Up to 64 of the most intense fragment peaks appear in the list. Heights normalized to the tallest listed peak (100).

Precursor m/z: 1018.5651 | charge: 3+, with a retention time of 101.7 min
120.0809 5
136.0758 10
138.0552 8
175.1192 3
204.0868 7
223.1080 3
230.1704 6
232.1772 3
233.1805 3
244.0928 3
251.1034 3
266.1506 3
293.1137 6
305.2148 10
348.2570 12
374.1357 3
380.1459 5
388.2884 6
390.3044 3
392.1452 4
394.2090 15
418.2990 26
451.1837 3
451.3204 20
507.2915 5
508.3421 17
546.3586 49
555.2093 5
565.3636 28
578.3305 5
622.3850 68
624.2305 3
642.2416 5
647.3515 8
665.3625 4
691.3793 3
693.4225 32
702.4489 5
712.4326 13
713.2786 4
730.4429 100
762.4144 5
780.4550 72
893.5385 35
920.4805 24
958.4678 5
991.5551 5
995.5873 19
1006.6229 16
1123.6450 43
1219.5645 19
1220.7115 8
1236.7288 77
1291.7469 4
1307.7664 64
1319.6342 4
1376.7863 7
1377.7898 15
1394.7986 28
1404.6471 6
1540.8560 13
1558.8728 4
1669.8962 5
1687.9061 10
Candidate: [TMTpro]-IQPSPPAQLASYEFDVLISAGGGK[TMTpro] - 0.99
Formula: C127[13C]14H223N29[15N]4O41
Monoisotopic mass: 3052.6730 Da
Precursor mass error: +0.1 ppm
Matched intensity: 81%
Bond coverage: 17 of 23
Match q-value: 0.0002
Source protein: [F-actin]-monooxygenase MICAL1 (Mical1, D3ZBP4)
Position in protein: 198-221
Protein's organism: Rattus norvegicus
Precursor neutral mass: 3052.673 Da
Order not fixed by the main ion series: P3-S4, P5-A7, Y12-F14, D15-V16
Assigned peaks:
120.0809 5 imm(F)
136.0758 10 imm(Y)
138.0552 8 ?
175.1192 3 ?
204.0868 7 ?
223.1080 3 internal SY-CO
230.1704 6 ?
232.1772 3 ?
233.1805 3 ?
244.0928 3 ?
251.1034 3 internal SY
266.1506 3 internal PPA
293.1137 6 internal YE
305.2148 10 intact tag
348.2570 12 ?
374.1357 3 internal EFD-H2O
380.1459 5 internal SYE
388.2884 6 ?
390.3044 3 a1
392.1452 4 internal EFD
394.2090 15 internal PPAQ
418.2990 26 b1
451.1837 3 internal ASYE
451.3204 20 y1
507.2915 5 internal PPAQL
508.3421 17 y2
546.3586 49 b2
555.2093 5 internal YEFD
565.3636 28 y3
578.3305 5 internal PPAQLA
622.3850 68 y4
624.2305 3 ?
642.2416 5 ?
647.3515 8 ?
665.3625 4 ?
691.3793 3 ?
693.4225 32 y5
702.4489 5 a4
712.4326 13 b4-H2O
713.2786 4 ?
730.4429 100 b4
762.4144 5 ?
780.4550 72 y6
893.5385 35 y7
920.4805 24 ?
958.4678 5 ?
991.5551 5 ?
995.5873 19 b7
1006.6229 16 y8
1123.6450 43 b8
1219.5645 19 ?
1220.7115 8 y10
1236.7288 77 b9
1291.7469 4 ?
1307.7664 64 b10
1319.6342 4 ?
1376.7863 7 b11-H2O
1377.7898 15 ?
1394.7986 28 b11
1404.6471 6 ?
1540.8560 13 ?
1558.8728 4 ?
1669.8962 5 ?
1687.9061 10 ?

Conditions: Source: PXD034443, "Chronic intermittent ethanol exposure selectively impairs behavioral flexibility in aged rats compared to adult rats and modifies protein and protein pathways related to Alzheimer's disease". The biological source of the sample is Rattus norvegicus. Recorded for this sample: material: hippocampus; time: aged (70 weeks old at start); tmt mix: ethanol gavage and water gavage rats; fraction: 7. The proteins had been digested by trypsin. Spectra were acquired on Q Exactive HF.